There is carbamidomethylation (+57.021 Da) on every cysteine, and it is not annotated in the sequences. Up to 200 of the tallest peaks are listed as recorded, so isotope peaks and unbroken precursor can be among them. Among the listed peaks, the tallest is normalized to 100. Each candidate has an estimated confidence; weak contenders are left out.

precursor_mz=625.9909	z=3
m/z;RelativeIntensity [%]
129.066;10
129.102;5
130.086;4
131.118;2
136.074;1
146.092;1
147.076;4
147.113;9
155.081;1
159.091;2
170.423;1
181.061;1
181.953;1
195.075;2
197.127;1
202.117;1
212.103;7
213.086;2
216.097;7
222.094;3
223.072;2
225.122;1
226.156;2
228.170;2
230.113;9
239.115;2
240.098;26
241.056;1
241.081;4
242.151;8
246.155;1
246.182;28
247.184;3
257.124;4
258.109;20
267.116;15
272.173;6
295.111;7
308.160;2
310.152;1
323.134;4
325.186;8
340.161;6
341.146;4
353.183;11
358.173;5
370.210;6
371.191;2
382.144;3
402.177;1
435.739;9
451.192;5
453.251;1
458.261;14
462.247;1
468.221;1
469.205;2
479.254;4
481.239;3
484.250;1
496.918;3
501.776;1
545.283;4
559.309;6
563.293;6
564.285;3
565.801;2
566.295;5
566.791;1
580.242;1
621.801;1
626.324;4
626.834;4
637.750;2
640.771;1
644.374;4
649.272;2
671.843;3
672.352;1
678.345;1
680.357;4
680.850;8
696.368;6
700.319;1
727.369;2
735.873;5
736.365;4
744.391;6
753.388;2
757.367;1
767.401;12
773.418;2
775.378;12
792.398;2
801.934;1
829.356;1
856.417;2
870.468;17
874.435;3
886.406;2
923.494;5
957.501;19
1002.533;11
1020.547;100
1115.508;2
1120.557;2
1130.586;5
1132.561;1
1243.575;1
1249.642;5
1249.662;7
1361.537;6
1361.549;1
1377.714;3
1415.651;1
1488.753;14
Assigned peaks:
y1	147.113
y2	246.182
y4	458.261
y5	559.309
y6	696.368
y7	767.401
y9	923.494
y9 2+	462.247
y10	1020.547
y12	1249.662
y13	1377.714
y14 2+	753.388
b2	258.109
b3	371.191
b7	856.417
y1-H2O	129.102
y1-NH3	130.086
y2-H2O	228.170
y9-H2O 2+	453.251
y10-H2O	1002.533
y10-H2O 2+	501.776
y11-H2O	1130.586
y11-H2O 2+	565.801
y11-NH3 2+	566.295
y13-H2O 2+	680.357
y13-NH3 2+	680.850
y14-NH3	1488.753
y14-H2O 2+	744.391
b2-H2O	240.098
b2-NH3	241.081
b3-H2O	353.183
b4-H2O	481.239
a2	230.113
internal PG	155.081
internal PD	213.086
internal HT	239.115
internal QI	242.151
internal QQ	257.124
internal AHT	310.152
internal PGVA	325.186
internal QQT-H2O	340.161
internal QQT	358.173
internal QIQ	370.210
internal HTPD	451.192
internal PGVAHT	563.293
y2 M+1	247.184
First choice: EQIQQTQPGVAHTPDVK (prob. 99%)
Molecular formula: C80H130N24O28; Precursor error: +1.2 ppm; Intensity explained: 63%; Cleavages seen: 12 of 16; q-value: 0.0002; Species: Trichoplusia ni; Residues the ladder does not order: E1-Q2, T6-Q7, G9-V10, P14-D15

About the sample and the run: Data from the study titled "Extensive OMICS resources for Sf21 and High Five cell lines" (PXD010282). Species listed for the study: Spodoptera frugiperda and Trichoplusia ni. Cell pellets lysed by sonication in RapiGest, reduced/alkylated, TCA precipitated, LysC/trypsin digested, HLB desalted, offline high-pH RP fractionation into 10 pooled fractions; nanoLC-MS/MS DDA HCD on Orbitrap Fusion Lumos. The sample: strain: High Five; material: cells; extract: tryptic peptides, high pH reversed-phase prefractionated; method: MaxQuant Andromeda peak list, HCD FTMS. Peptides were produced with trypsin as the protease. Fragments with a clear isotope pattern were recalculated as singly charged ions.